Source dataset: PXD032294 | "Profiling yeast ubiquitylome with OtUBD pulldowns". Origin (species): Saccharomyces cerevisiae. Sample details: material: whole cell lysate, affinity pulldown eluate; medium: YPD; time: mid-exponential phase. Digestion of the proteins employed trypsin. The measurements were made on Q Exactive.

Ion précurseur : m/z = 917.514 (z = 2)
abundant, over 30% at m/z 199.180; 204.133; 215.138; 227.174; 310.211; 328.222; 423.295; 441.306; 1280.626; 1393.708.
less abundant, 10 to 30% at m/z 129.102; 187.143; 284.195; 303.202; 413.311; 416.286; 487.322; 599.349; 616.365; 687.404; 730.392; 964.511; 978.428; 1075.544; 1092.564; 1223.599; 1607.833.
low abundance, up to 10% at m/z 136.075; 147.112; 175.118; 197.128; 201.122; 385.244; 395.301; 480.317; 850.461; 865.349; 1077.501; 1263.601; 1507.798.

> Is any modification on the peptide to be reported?
No, there is none to report.

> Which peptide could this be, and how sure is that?
  IITLLGMQNYAEALVGK, secure

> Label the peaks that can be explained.
| m/z | ion |
|---|---|
| 129.102 | y1-H2O |
| 136.075 | imm Y |
| 147.112 | y1 |
| 187.143 | internal IT-CO |
| 197.128 | internal IT-H2O |
| 199.180 | a2 |
| 204.133 | y2 |
| 215.138 | internal IT |
| 227.174 | b2 |
| 284.195 | internal LLG |
| 303.202 | y3 |
| 310.211 | b3-H2O |
| 328.222 | b3 |
| 385.244 | internal TLLG |
| 413.311 | a4 |
| 416.286 | y4 |
| 423.295 | b4-H2O |
| 441.306 | b4 |
| 487.322 | y5 |
| 616.365 | y6 |
| 687.404 | y7 |
| 850.461 | y8 |
| 964.511 | y9 |
| 1075.544 | y10-NH3 |
| 1092.564 | y10 |
| 1223.599 | y11 |
| 1263.601 | y12-NH3 |
| 1280.626 | y12 |
| 1393.708 | y13 |
| 1607.833 | y15 |

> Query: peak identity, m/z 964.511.
You are looking at y9 at m/z 964.511, which corresponds to the last 9 residues (NYAEALVGK), charge 1+.